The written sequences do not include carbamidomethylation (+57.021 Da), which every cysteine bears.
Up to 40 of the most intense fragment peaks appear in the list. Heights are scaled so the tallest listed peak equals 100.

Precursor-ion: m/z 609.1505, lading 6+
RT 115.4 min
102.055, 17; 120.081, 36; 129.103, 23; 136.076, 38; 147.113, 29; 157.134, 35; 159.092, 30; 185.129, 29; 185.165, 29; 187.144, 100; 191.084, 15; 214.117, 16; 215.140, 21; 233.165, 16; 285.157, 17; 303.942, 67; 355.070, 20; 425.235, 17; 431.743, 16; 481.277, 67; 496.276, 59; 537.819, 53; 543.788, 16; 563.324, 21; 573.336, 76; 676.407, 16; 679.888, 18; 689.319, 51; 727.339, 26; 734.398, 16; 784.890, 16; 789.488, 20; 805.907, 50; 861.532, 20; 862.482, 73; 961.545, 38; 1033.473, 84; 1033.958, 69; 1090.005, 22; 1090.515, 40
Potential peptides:
- SMETHIIHTFKEDFYGEILNVAIVGYLRPEK | high, 90%
Formula: C168H257N41O48S; Precursor error: -1.6 ppm; Matched intensity: 56%; Protein match: Riboflavin kinase (Rfk, Q8CFV9); Protein positions: 77-107; Taxon: Mus musculus; Order not shown by the fragments: S1-E17, N20-V21, G25-E30
Annotation:
* 102.055 = immonium E
* 120.081 = immonium F
* 129.103 = y1-H2O
* 136.076 = immonium Y
* 147.113 = y1
* 157.134 = internal AI-CO
* 185.129 = internal AI
* 191.084 = a2
* 214.117 = internal NV
* 285.157 = internal NVA
* 431.743 = y7++
* 481.277 = y8++
* 537.819 = y9++
* 573.336 = y10++
* 679.888 = y12++
* 689.319 = b17+++
* 862.482 = y7
* 961.545 = y8
* 1033.473 = b17++
* 1090.005 = b18++
* 1090.515 = b18++ 13C

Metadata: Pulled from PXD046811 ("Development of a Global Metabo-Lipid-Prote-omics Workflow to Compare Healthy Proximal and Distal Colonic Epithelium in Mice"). Organism(s): Mus musculus. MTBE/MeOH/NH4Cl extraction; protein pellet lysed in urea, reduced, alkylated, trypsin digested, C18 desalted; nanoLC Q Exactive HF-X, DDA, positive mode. For digestion, trypsin was used. Spectra were recorded on Q Exactive HF-X using HCD fragmentation.